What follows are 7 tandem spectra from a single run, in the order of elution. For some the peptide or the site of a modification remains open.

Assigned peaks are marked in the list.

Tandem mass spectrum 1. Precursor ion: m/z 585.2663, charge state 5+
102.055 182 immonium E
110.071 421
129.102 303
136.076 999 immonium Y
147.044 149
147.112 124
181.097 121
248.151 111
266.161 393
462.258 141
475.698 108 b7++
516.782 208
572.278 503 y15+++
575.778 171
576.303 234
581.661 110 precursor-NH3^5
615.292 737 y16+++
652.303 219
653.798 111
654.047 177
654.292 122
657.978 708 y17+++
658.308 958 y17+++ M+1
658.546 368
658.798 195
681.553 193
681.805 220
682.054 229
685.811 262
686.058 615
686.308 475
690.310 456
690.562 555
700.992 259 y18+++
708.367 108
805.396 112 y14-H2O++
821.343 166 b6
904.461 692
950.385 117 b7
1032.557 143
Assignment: YQREDEEQESSRPSDRPAESQQNR isolated at M+1
Posterior probability: 0.35

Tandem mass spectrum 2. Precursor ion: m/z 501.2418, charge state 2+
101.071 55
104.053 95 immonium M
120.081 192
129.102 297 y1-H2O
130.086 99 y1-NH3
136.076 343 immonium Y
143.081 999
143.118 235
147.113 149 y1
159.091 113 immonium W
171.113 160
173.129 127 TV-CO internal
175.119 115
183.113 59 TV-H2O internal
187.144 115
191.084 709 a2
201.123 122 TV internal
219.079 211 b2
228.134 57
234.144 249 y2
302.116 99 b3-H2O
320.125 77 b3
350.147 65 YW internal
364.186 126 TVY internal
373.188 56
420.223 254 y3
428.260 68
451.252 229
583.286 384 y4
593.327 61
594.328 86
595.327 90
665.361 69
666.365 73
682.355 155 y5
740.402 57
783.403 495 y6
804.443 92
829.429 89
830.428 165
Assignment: SMTVYWSK
Posterior probability: 0.99
Elemental formula: C46H68N10O13S
Bond coverage: 6 of 7

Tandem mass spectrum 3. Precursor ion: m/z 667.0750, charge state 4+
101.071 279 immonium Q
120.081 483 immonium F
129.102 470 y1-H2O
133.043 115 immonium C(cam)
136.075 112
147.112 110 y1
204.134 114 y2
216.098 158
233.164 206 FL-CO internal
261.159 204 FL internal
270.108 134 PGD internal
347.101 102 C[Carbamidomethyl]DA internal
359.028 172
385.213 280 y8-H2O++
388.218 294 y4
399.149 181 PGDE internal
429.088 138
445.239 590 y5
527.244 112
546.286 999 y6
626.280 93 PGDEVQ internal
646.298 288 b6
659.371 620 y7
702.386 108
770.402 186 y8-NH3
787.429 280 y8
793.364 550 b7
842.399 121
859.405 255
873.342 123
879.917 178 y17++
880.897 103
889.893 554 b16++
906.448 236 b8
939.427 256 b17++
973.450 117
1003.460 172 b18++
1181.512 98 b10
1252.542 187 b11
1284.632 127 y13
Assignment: KGVC[Carbamidomethyl]SNFLC[Carbamidomethyl]DAKPGDEVQITGPSGK isolated at M+1
Posterior probability: 0.99
Elemental formula: C112H182N32O39S2
Bond coverage: 14 of 24

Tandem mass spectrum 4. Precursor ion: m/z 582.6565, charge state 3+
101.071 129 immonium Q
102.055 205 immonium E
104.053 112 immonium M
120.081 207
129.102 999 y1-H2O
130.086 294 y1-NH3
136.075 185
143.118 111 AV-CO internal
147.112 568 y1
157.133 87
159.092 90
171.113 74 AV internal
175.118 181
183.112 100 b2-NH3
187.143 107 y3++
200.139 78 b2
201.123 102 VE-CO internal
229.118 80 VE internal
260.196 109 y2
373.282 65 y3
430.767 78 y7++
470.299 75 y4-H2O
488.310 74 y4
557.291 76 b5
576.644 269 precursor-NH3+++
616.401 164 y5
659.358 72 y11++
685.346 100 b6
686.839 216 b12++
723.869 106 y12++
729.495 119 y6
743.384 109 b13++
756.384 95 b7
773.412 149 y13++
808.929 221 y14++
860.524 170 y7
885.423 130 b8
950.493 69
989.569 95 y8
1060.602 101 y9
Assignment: KAVEEQAEMLKDIIK isolated at M+1
Posterior probability: 0.99
Elemental formula: C76H133N19O25S
Bond coverage: 14 of 14

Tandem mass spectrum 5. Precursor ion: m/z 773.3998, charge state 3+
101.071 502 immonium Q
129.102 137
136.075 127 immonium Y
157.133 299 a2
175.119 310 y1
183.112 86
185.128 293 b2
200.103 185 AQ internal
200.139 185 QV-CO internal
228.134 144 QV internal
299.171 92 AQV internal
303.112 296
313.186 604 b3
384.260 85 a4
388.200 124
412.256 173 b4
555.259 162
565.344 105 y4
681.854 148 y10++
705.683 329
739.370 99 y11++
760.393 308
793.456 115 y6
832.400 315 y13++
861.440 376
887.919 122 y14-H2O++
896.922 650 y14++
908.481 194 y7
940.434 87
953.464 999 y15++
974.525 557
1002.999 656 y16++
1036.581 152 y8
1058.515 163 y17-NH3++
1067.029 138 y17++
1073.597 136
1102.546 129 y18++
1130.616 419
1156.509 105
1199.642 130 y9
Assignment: LAQVIEDADYYKDEVYVKR isolated at M+1
Posterior probability: 0.99
Elemental formula: C105H161N25O34
Bond coverage: 14 of 18
From protein: Clathrin light chain (AXG93_3661s1410, A0A176VMV7)
Taxon: Marchantia polymorpha

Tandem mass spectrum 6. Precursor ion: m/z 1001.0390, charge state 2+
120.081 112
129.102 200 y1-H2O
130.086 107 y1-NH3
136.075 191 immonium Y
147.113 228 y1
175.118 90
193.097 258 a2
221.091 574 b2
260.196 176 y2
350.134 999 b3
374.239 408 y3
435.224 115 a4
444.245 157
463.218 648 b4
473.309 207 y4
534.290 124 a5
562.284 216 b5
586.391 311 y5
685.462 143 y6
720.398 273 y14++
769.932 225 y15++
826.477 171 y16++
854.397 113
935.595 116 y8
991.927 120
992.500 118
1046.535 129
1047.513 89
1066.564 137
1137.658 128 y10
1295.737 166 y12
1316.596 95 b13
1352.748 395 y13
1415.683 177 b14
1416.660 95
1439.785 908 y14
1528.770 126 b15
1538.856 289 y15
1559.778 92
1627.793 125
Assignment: GYELVSGGTSN[Deamidated]HLVLVNLK
Posterior probability: 0.98
Elemental formula: C89H145N23O29
Bond coverage: 14 of 18
From protein: Serine hydroxymethyltransferase (AXG93_3384s1220, A0A176WEH5)
Taxon: Marchantia polymorpha

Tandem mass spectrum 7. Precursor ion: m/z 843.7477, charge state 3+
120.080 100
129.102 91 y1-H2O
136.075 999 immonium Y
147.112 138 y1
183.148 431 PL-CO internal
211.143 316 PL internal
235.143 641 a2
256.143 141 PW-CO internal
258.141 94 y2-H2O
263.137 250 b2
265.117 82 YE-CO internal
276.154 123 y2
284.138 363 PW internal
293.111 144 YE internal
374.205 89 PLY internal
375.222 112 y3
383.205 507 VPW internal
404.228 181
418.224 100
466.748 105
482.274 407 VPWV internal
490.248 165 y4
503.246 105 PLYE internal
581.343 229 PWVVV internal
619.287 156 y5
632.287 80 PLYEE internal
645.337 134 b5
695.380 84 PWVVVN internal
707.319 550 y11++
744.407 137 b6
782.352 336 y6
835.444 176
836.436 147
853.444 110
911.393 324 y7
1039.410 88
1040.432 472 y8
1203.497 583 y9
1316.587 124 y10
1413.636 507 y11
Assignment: YVPWVVVNGTPLYEEYEDVEK isolated at M+1
Posterior probability: 0.95
Elemental formula: C119H170N24O37
Bond coverage: 14 of 20
From protein: Gamma-interferon-inducible lysosomal thiol reductase (AXG93_4139s1100, A0A176VQE1)
Taxon: Marchantia polymorpha

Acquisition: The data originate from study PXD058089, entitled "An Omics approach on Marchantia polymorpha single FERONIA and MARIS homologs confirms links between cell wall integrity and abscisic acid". Sample source (organism): Marchantia polymorpha. Sample conditions: run type: fraction series; material: thallus with rhizoids; pooled conditions: Tak-1, Tak-2, Mpfer-1, Mpmri-1; extract: strong cation exchange fractionation; fraction: SCX fraction 8. Digestion was done with trypsin. Run on Q Exactive Plus, fragmented with HCD.